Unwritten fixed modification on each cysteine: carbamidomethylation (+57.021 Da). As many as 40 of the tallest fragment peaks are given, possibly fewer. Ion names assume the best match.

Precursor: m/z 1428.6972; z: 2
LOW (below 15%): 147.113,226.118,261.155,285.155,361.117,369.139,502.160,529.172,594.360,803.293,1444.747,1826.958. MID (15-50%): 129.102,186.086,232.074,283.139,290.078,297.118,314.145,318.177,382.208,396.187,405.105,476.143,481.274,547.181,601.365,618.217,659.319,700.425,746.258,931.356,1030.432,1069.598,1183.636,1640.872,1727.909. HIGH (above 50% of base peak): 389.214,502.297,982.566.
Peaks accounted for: 147.113: y(1)+; 261.155: y(2)+; 318.177: y(3)+; 389.214: y(4)+; 502.297: y(5)+; 601.365: y(6)+; 982.566: y(10)+; 1069.598: y(11)+; 1183.636: y(12)+; 1444.747: y(14)+; 1640.872: y(16)+; 1727.909: y(17)+; 1826.958: y(18)+; 232.074: b(2)+; 361.117: b(3)+; 476.143: b(4)+; 547.181: b(5)+; 618.217: b(6)+; 803.293: b(8)+; 931.356: b(9)+; 1030.432: b(10)+; 129.102: y(1)-H2O+; 529.172: b(5)-H2O+; 186.086: int QG; 283.139: int PGQ; 285.155: int GQV; 290.078: int CE; 314.145: int QGQ; 382.208: int PGQV; 405.105: int CED; 481.274: int PGQVV; 594.360: int PGQVVI
Match: ACEDAAQGQVVSPVNFNSPGQVVIAGNK
Confidence: confident, 99%
Modifications: only the fixed ones; Formula: C121H194N36O42S; Error: -2.6 ppm; Bonds covered: 20 of 27; Observed mass: 2855.380 Da

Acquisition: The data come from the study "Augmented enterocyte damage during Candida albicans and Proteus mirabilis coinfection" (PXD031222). Species listed for the study: Candida albicans and Proteus mirabilis HI4320. The sample: strain: HI4320; medium: KBM cell culture medium; treatment: none (unconditioned medium); time: 5 h. Proteins were digested with trypsin. Acquired on Q Exactive HF.